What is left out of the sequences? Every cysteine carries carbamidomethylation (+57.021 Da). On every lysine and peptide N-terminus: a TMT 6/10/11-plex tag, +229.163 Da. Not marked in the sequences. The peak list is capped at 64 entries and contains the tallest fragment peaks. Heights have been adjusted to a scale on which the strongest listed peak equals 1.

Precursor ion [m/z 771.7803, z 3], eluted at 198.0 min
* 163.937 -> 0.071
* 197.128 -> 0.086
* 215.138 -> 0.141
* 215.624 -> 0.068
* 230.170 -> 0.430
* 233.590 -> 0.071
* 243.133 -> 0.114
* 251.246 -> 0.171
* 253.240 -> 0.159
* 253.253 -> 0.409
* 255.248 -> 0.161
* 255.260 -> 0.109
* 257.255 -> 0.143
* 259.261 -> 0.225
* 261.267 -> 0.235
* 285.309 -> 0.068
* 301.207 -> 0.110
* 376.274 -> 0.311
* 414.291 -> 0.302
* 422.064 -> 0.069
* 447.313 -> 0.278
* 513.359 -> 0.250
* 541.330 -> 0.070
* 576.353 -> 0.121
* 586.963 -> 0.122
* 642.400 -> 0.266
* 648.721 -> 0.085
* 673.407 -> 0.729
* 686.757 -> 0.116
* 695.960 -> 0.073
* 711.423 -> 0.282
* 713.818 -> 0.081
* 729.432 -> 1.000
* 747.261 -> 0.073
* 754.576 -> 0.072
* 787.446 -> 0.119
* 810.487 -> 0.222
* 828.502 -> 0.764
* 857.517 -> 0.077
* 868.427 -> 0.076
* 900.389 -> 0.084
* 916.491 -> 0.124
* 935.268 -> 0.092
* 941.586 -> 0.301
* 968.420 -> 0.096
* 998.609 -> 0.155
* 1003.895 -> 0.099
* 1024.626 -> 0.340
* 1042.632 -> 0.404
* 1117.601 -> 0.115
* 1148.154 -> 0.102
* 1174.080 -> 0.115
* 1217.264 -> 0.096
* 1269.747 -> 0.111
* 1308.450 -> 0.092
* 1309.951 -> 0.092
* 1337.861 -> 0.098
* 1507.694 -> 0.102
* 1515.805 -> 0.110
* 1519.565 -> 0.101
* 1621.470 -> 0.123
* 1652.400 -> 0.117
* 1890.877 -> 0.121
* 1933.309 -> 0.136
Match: AIVESVITIIEENPEAK
Posterior probability: 0.99
Measured neutral mass: 2312.319 Da; Order not fixed by the main ion series: I9-E11
Fragment annotation: y1 376.274 | y2 447.313 | y3 576.353 | y4 673.407 | y5 787.446 | y6 916.491 | b1 301.207 | b2 414.291 | b3 513.359 | b4 642.400 | b5 729.432 | b6 828.502 | b7 941.586 | b8 1042.632 | b5-18 711.423 | b6-18 810.487 | b8-18 1024.626 | internal-IT-18 197.128 | internal-IT 215.138 | internal-IE 243.133 | intact tag 230.170

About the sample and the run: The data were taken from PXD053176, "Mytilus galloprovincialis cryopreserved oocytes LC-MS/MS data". The origin of the sample is Mytilus galloprovincialis. Sample details: material: oocytes; multiplexed conditions: seawater control, DMSO 1.5 M, ethylene glycol 1.5 M, each cryoprotectant with flash freezing or monitored slow freezing; fraction: 5. The digest was prepared with trypsin. Recorded on LTQ Orbitrap Elite.